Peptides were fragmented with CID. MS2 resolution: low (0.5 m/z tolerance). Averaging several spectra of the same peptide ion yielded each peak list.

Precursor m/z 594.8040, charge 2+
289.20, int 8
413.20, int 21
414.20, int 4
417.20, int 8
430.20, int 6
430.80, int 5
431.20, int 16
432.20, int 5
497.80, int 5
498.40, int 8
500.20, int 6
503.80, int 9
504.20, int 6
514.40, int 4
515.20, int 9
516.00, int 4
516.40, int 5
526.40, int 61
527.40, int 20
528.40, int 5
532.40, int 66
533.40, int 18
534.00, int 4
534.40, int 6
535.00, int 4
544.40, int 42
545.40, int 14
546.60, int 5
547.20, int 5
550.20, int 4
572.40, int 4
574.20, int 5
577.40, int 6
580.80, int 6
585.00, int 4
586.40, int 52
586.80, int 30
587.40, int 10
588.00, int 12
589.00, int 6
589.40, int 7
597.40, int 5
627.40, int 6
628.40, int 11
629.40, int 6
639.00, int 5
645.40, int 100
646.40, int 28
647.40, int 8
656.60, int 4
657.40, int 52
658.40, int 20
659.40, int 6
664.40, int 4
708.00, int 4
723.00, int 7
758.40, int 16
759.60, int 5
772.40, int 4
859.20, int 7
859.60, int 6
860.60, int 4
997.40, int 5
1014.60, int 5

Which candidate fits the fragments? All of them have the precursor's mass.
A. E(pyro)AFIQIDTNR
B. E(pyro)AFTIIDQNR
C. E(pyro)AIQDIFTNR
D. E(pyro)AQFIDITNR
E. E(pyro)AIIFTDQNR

Answer B: E(pyro)AFTIIDQNR. Per candidate, the matched b and y ions number 5 for A, 13 for B, 3 for C, 3 for D and 7 for E.

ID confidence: 99%
Explained peaks: {"y_2+": 289.20, "y_3+": 417.20, "y_4+": 532.40, "y_5+": 645.40, "y_6+": 758.40, "y_8++": 503.80, "b_4+": 431.20, "b_5+": 544.40, "b_6+": 657.40, "b_7+": 772.40, "b_9+": 1014.60, "y_4-NH3+": 515.20, "y_5-H2O+": 627.40, "y_5-NH3+": 628.40, "b_4-H2O+": 413.20, "b_5-H2O+": 526.40, "b_9-NH3+": 997.40, "b_4-H2O+ iso1": 414.20, "b_4+ iso1": 432.20, "b_5-H2O+ iso1": 527.40, "y_4+ iso1": 533.40, "b_5+ iso1": 545.40, "y_5+ iso1": 646.40, "b_6+ iso1": 658.40, "y_6+ iso1": 759.60}